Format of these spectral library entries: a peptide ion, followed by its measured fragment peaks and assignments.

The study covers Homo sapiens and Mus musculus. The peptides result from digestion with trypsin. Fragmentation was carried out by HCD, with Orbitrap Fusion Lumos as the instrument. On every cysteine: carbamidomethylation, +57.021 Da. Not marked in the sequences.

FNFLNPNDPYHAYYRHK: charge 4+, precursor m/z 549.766
147.113 12 y(1)
167.082 4
171.113 4
191.118 4
199.108 5
209.092 5
212.103 12 internal-NP
217.097 21
228.135 6 internal-LN
231.113 13
233.165 20 internal-FL-CO
234.124 17 a(2)
244.093 6
245.093 16 b(2)-NH3
248.140 7
259.108 4
261.160 10 internal-FL
262.119 65 b(2)
270.145 9
294.182 15
310.104 5
314.114 5
327.131 21 internal-PND
362.657 5
364.166 11
369.214 7
374.135 5
375.203 15 internal-NFL
391.162 5
392.163 5 b(3)-NH3
398.180 6 internal-PYH
403.711 5
409.188 35 b(3)
412.210 7 y(9)³⁺
441.173 4 internal-NPND
451.278 6
477.250 14
480.283 19
487.752 21 y(7)²⁺
499.805 21
502.195 6
514.914 6
515.245 15
520.917 47 y(12)³⁺
522.272 6 b(4)
528.315 8
533.578 6
533.912 7
540.281 5
540.782 100
541.324 5
547.582 11
547.915 12
553.257 5
553.763 6
569.284 8 y(8)²⁺
574.271 9
579.351 10
580.355 12
591.292 5
602.266 5
603.339 9 y(4)
608.806 11
610.814 10
617.810 78 y(9)²⁺
619.290 5 b(5)-NH3
632.374 13
636.315 10 b(5)
638.355 6
666.321 5 y(10)-H2O²⁺
675.324 27 y(10)²⁺
684.349 6
701.043 8
708.413 6
716.825 11
719.868 5
720.369 5
723.837 8 y(11)-NH3²⁺
731.443 27
732.346 25 y(11)²⁺
737.832 11
766.401 17 y(5)
771.867 8 y(12)-H2O²⁺
772.363 20 y(12)-NH3²⁺
780.872 59 y(12)²⁺
787.382 5
822.437 9
823.440 22
829.383 11
830.511 11
837.438 29 y(6)
837.894 17 y(13)²⁺
843.378 6
863.468 4
894.936 6
899.922 5
901.548 14
970.507 5
974.496 12 y(7)
1234.613 9 y(9)
P(correct): 99%

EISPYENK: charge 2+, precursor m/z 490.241
147.113 12 y(1)
157.097 14 internal-SP-CO
170.117 3
178.279 7
181.097 3
185.092 6 internal-SP
186.088 2
197.129 39
201.124 3 internal-IS
208.108 3
209.092 5
215.139 88 a(2)
216.134 3
225.124 14 b(2)-H2O
226.119 7
231.114 3
233.129 11 internal-PY-CO
234.145 20
243.134 13 b(2)
244.129 4 y(2)-NH3
244.166 7
249.124 6
256.166 5
257.169 6
261.124 8 internal-PY
261.156 27 y(2)
266.125 3
277.119 2
291.167 4
293.113 4 internal-YE
308.143 2
312.156 26 b(3)-H2O
316.656 2 y(5)-H2O²⁺
323.135 10
325.661 82 y(5)²⁺
330.145 2 internal-SPY-H2O
330.167 2 b(3)
333.214 4
334.217 8
337.151 3
341.219 3
343.198 2
344.201 4
348.156 4 internal-SPY
355.162 2
356.886 5
360.172 2 y(6)-H2O²⁺
363.203 3
369.177 23 y(6)²⁺
372.188 15 y(3)-H2O
373.172 3 y(3)-NH3
390.166 13 internal-PYE
390.199 18 y(3)
393.189 4
394.172 5
409.209 2 b(4)-H2O
410.215 4
428.225 6
428.251 4
439.211 3
446.298 3
447.301 45
465.246 9
472.295 3
473.280 9
477.198 10 internal-SPYE
483.913 7
484.247 4
484.585 2
492.268 4
504.210 6 internal-PYEN
505.194 5
511.744 6
520.760 3
521.248 9
522.220 4
536.236 2 y(4)-NH3
541.309 4
546.255 4
553.262 40 y(4)
555.260 13
560.798 4
564.265 5
591.241 4
592.227 2
596.315 4
615.277 2
632.305 5 y(5)-H2O
633.288 7 y(5)-NH3
650.314 92 y(5)
704.372 8
713.455 5
719.336 11
720.322 6 y(6)-NH3
737.346 100 y(6)
749.343 2
764.379 2
815.406 2
832.429 2
929.483 7
P(correct): 99%

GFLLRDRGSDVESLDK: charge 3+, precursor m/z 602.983
147.113 31 y(1)
147.984 3
147.992 6
148.002 8
148.012 4
148.021 3
177.102 7 a(2)
178.274 6
178.283 5
199.180 4
201.123 5 internal-SL
205.097 2 b(2)
226.118 7
229.118 5 internal-VE
242.186 3
244.129 6 y(2)-H2O
244.166 2
260.197 48
262.140 23 y(2)
267.170 3
276.156 3
292.130 5
318.181 3 b(3)
322.104 2
344.145 44 internal-DVE
357.213 2 y(3)-H2O
358.160 2
368.010 3
375.224 31 y(3)
429.234 18 internal-VESL
429.751 3 b(7)²⁺
442.743 2
457.230 14
462.256 7 y(4)
504.266 10
510.785 2
515.766 3
519.639 7
543.313 22
544.294 2
553.278 6 y(10)²⁺
559.290 36 b(10)²⁺
560.319 5
564.204 3
565.312 3
581.312 4
585.265 3
585.324 7
588.843 2
590.960 4
591.123 3
591.296 7 y(5)
596.980 11 precursor-H2O³⁺
600.131 2
600.295 2
608.826 6 b(11)²⁺
610.790 2 y(11)²⁺
620.377 3
636.672 4
637.007 6
642.382 4
659.348 5
663.273 3
673.346 24 b(12)²⁺
677.696 4
678.029 6
679.929 4
680.129 3
680.328 5 y(12)-NH3²⁺
690.366 7 y(6)
694.134 10
694.337 7
694.535 8
698.135 2
702.390 6 b(6)
702.863 5
703.366 5
703.692 2
705.902 2
707.856 11 b(13)-H2O²⁺
716.862 31 b(13)²⁺
736.869 7 y(13)-NH3²⁺
756.425 11
759.406 24
764.400 6 b(14)-H2O²⁺
773.404 24 b(14)²⁺
780.457 4
780.892 3
781.911 3
783.386 2
793.412 8 y(14)-NH3²⁺
794.927 5
796.934 2
830.917 100 b(15)²⁺
839.427 4
839.923 16
867.457 3
884.480 5
949.444 3 y(9)
1100.542 2 b(10)-NH3
P(correct): 99%

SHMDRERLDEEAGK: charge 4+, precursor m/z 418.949
147.076 7
147.113 34 y(1)
149.023 8
152.082 13
156.077 15
166.061 11
167.093 10
173.128 8
174.004 7
178.276 26
179.092 10
186.123 10 y(2)-H2O
187.108 7 y(2)-NH3
191.081 12
194.030 6
195.087 14
197.103 20 a(2)
204.134 31 y(2)
207.088 7 b(2)-H2O
208.071 25
210.026 8
212.041 28
225.098 77 b(2)
236.041 16
275.125 7
275.171 36 y(3)
294.181 19
301.187 26
309.040 6
310.024 11
322.176 11
324.179 13
347.859 9
351.834 15
355.182 9
356.138 6 b(3)
380.845 20 b(9)³⁺
385.554 13
386.203 9 y(4)-H2O
389.239 6
397.190 28 y(13)⁴⁺
397.441 39 y(13)⁴⁺ 13C
401.541 7 y(10)³⁺
410.716 8
414.528 7
414.946 6
423.859 12 b(10)³⁺
429.199 6
436.231 14
437.863 12
448.195 7 b(7)-NH3²⁺
457.542 27
458.719 32
461.543 10
462.599 12
464.726 6
466.874 18 b(11)³⁺
467.208 27 b(11)³⁺ 13C
471.166 7 b(4)
480.883 8
483.565 53 y(12)³⁺
483.899 53 y(12)³⁺ 13C
485.766 8
486.887 6
490.886 7
515.247 7 y(5)-H2O
518.736 6
521.284 13
523.241 8
527.249 9
529.251 23 y(13)³⁺
533.256 16 y(5)
562.251 11 b(9)-NH3²⁺
570.765 26 b(9)²⁺
573.764 12
587.761 30
591.768 9
609.786 7
621.288 8
623.279 9
623.780 11
626.773 6 b(10)-NH3²⁺
633.310 9
635.285 31 b(10)²⁺
637.792 9
642.294 8
642.793 8
651.791 29
656.290 26
660.304 7
660.798 18
677.806 6
685.809 32
686.311 36
690.801 10 b(11)-H2O²⁺
691.297 11 b(11)-NH3²⁺
699.807 100 b(11)²⁺
720.319 8
720.820 9
735.826 8
P(correct): 99%